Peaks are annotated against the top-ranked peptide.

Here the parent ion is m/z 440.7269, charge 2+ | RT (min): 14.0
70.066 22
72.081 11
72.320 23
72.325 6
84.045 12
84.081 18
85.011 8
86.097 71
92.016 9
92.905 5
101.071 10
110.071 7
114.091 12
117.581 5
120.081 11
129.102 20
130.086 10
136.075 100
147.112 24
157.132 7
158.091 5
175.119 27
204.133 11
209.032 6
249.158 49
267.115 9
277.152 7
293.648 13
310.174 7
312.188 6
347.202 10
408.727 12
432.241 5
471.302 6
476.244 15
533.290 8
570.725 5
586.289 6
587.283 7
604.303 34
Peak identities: 175.119: y1 +R | 347.202: y3 +AT | 476.244: y4 +E | 604.303: y5 +Q | 277.152: b2 +YL | 158.091: y1-NH3 | 586.289: y5-H2O | 293.648: y5-H2O++ | 587.283: b5-H2O | 249.158: a2 | 84.045: immonium E-H2O | 86.097: immonium L/I | 101.071: immonium Q | 136.075: immonium Y
Likeliest peptide: YLQEATR (good)
Calculated mass: 879.4450 Da; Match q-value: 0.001; Protein: Carbamoyltransferase (NITMOv2_3683, A0A0K2GGI8); Location: 294-300; Observed mass: 879.439 Da; Residues the ladder does not order: Y1-L2, A5-T6

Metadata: The sample analysed here came from Nitrospira moscoviensis. Conditions of this sample: run type: fraction series; strain: M-1; genome: NZ_CP011801.1; material: cells; medium: NOB mineral salts medium with nitrite; setting: membrane bioreactor, steady state; extract: soluble protein fraction, high pH reversed-phase fractionated; fraction: high pH fraction 2. Proteins were digested with trypsin. Data were collected on Q Exactive.